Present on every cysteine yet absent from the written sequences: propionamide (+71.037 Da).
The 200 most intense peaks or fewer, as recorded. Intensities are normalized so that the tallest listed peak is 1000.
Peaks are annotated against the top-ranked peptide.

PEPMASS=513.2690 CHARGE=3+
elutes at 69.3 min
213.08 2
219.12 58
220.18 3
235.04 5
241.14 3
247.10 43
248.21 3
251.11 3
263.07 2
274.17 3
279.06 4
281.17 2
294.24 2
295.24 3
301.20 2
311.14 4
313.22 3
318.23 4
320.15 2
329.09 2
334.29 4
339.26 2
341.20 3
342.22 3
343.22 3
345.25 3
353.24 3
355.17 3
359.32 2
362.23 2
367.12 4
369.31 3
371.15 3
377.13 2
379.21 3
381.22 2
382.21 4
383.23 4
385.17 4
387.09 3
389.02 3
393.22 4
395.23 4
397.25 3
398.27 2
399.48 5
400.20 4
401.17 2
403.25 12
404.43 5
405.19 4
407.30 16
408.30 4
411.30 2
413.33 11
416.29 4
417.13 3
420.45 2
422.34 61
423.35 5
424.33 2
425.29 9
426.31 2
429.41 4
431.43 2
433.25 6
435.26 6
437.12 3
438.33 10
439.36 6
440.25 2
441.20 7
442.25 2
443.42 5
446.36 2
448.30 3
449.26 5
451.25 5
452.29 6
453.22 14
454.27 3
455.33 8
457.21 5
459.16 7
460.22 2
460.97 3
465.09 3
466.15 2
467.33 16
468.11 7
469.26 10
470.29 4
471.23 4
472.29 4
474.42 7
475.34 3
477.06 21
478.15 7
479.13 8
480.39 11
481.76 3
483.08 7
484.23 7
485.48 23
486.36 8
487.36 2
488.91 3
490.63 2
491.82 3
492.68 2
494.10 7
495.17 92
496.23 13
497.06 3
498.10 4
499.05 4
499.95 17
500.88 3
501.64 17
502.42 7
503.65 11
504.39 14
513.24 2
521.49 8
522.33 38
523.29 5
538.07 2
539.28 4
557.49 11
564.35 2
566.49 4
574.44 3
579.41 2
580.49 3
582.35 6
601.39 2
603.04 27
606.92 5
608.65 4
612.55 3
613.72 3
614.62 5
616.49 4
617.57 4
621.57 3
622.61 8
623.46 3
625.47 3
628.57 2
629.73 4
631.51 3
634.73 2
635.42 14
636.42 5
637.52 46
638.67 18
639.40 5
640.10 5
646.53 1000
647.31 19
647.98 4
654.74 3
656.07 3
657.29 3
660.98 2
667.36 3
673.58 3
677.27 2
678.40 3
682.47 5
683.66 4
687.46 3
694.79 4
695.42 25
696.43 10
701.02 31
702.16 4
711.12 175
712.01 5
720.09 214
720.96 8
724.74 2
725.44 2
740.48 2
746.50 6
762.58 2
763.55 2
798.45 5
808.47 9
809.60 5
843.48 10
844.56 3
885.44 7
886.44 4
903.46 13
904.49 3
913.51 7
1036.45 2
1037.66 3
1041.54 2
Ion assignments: 522.33 (y4), 603.04 (y9++), 646.53 (y10++ +S), 720.09 (y11++ +F), 247.10 (b2 +VF), 637.52 (y10-H2O++), 711.12 (y11-H2O++), 219.12 (a2), 523.29 (y4 iso1)
Potential peptides: {"VFSYKDYIDLFK": "99%"}
Chemical formula: C76H108N14O20
Calculated monoisotopic mass: 1536.7864 Da
Mass error: -0.8 ppm
Neutral mass: 1536.785 Da
Order taken from the database: Y4-I8, D9-K12

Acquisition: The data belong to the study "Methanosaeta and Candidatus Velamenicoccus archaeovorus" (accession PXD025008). The sample: run type: fraction series; organism: Methanosaeta and Candidatus Velamenicoccus archaeovorus (enrichment culture); material: cells; medium: methanogenic medium with limonene as carbon source; extract: 10 000 S pellet (10kS cells); fraction: gel slice 02. Proteins were digested with trypsin. Fragmentation was carried out by CID, with LTQ Orbitrap Velos as the instrument. Fragment tolerance: 0.5 m/z.